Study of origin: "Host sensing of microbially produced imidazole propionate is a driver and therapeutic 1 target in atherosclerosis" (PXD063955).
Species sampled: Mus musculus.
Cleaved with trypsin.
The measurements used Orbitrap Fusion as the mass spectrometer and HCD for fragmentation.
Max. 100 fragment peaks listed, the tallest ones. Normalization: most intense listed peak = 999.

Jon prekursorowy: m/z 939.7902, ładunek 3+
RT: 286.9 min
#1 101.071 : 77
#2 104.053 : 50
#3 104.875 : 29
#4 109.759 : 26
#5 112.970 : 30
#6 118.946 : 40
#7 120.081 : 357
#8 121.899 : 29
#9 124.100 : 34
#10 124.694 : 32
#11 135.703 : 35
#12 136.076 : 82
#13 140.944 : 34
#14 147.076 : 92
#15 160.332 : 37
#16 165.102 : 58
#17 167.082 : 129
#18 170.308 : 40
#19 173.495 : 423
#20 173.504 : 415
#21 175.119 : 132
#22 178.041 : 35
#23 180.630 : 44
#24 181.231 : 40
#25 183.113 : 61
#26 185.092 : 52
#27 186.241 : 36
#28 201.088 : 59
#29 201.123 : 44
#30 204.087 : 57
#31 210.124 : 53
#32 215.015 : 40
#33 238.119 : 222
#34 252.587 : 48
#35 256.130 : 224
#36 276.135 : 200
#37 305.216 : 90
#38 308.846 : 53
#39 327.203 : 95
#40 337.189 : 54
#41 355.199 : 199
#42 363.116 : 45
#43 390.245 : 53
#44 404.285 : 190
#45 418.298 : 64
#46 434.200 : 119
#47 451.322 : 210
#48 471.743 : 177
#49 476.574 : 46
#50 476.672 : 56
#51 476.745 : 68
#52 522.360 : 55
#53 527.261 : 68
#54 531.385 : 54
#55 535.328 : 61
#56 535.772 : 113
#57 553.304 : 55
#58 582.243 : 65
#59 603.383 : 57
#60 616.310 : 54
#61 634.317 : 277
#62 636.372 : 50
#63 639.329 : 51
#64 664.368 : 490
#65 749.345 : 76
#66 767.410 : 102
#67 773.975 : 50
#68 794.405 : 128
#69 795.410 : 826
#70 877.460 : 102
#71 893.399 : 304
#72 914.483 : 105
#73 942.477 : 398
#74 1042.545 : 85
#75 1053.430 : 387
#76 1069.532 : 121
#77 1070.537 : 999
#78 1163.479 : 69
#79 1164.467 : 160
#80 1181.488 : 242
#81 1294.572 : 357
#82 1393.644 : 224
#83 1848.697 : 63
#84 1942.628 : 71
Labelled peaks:
immonium Q 101.071
immonium M 104.053
immonium F 120.081
int. PS-H2O 167.082
y1 175.119
int. SL-H2O 183.113
int. PS 185.092
int. SL 201.123
int. PSA-H2O 238.119
int. PSA 256.130
int. FQ 276.135
tag ion 305.216
int. PSAV 355.199
b1 404.285
y4 434.200
b2 535.328
y11-H2O 2+ 582.243
y6-H2O 616.310
y6 634.317
a3 636.372
b3 664.368
y7 749.345
a4 767.410
b4 795.410
y9 893.399
a5 914.483
b5 942.477
a6 1042.545
y10 1053.430
b6 1070.537
y11-H2O 1163.479
y11-NH3 1164.467
y11 1181.488
y12 1294.572
y13 1393.644
What it could be:
1) (tmtpro)-VMEMFQPSAVVLQC(cam)GSDSLSGDR (secure)
Elemental formula: C112[13C]7H194N30[15N]2O40S3 | Matched intensity: 67% | Protein: Histone deacetylase 1 (Hdac1, O09106) | Location: 248-270 | Organism: Mus musculus | Precursor neutral mass: 2816.349 Da | Order taken from the database: P7-V10, G15-S16, S18-L19, S20-D22